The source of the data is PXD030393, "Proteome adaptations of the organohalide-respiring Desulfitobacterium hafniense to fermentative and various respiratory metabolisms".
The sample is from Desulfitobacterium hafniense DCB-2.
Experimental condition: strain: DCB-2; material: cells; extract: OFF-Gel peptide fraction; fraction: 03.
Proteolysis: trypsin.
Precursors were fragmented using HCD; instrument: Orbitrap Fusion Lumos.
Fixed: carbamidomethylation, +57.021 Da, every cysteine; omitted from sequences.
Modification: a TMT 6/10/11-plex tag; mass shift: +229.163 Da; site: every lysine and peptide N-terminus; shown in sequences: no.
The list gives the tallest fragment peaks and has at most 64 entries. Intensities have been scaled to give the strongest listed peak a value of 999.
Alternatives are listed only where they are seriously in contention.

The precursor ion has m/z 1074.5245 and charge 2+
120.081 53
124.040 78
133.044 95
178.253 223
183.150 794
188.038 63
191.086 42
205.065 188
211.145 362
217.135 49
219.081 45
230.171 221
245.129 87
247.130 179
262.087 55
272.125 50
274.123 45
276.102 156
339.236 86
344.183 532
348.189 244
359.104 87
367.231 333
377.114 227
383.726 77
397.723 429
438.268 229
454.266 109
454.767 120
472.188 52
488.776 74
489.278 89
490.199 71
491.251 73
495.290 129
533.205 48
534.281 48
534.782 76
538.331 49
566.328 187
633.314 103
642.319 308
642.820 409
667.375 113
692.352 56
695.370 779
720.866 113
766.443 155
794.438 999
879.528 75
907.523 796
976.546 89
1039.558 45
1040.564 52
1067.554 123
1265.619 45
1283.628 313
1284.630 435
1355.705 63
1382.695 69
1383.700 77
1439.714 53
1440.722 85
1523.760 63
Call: HAGAEVICTDVGM(+15.99)AFPLD
Certainty: 99%
Mods: oxidation on M13 | Monoisotopic mass: 2147.0230 Da | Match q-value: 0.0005 | Source protein: Nicotinate-nucleotide--dimethylbenzimidazole phosphoribosyltransferase (cobT, B8G2F3) | Residues: 122-139 | Peptide ends: one end was not made by the enzyme
Matched peaks:
* 120.08 = imm(F)
* 133.04 = imm(C(cam))
* 183.15 = internal-PL-CO
* 191.09 = internal-M(+15.99)A-CO
* 205.07 = internal-GM(+15.99)
* 211.15 = internal-PL
* 217.14 = internal-FP-CO
* 219.08 = internal-M(+15.99)A
* 230.17 = whole tag
* 245.13 = internal-FP
* 247.13 = y2
* 262.09 = internal-CT
* 272.13 = internal-DVG
* 274.12 = internal-IC
* 276.10 = internal-GM(+15.99)A
* 339.24 = a1
* 344.18 = y3
* 359.10 = internal-CTD-H2O
* 367.23 = b1
* 377.11 = internal-CTD
* 438.27 = b2
* 490.20 = internal-ICTD
* 491.25 = y4
* 495.29 = b3
* 538.33 = a4
* 566.33 = b4
* 633.31 = b10-H2O(2+)
* 642.32 = b10(2+)
* 642.82 = b10(2+) 13C
* 667.38 = a5
* 695.37 = b5
* 766.44 = a6
* 794.44 = b6
* 879.53 = a7
* 907.52 = b7
* 1039.56 = a8
* 1040.56 = a8 13C
* 1067.55 = b8
* 1265.62 = b10-H2O
* 1283.63 = b10
* 1284.63 = b10 13C
* 1382.70 = b11
* 1383.70 = b11 13C
* 1439.71 = b12
* 1440.72 = b12 13C